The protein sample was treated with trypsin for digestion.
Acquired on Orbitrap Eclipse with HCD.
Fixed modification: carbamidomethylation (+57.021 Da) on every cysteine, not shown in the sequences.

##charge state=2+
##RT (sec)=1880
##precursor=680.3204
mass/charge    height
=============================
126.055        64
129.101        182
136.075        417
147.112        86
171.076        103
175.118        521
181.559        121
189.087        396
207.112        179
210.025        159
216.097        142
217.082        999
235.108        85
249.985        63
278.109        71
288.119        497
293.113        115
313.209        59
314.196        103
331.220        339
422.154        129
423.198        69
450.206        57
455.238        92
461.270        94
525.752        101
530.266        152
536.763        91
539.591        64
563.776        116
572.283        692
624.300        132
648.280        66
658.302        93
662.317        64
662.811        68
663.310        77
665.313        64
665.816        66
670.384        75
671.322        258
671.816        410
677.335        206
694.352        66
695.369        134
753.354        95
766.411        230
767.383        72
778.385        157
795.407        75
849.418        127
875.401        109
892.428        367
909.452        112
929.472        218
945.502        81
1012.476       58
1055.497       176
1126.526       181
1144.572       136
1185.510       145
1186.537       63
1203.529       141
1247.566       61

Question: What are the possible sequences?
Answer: SEAYNTFSERR (99%)

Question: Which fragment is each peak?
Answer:
217.082  b2
572.283  y9^2
175.118  y1
288.119  b3
136.075  Y immonium
671.816  precursor-NH3^2
189.087  a2
892.428  y7-NH3
331.220  y2
671.322  precursor-H2O^2
677.335  y5-NH3
1126.526  y9-NH3
207.112  int(AY-CO)
1055.497  y8-NH3
778.385  y6-NH3
530.266  y4-NH3
1185.510  b10
216.097  int(NT)
563.776  y9-NH3^2
909.452  y7
314.196  y2-NH3
455.238  y7^2
536.763  y8^2
235.108  int(AY)
795.407  y6
694.352  y5
313.209  y2-H2O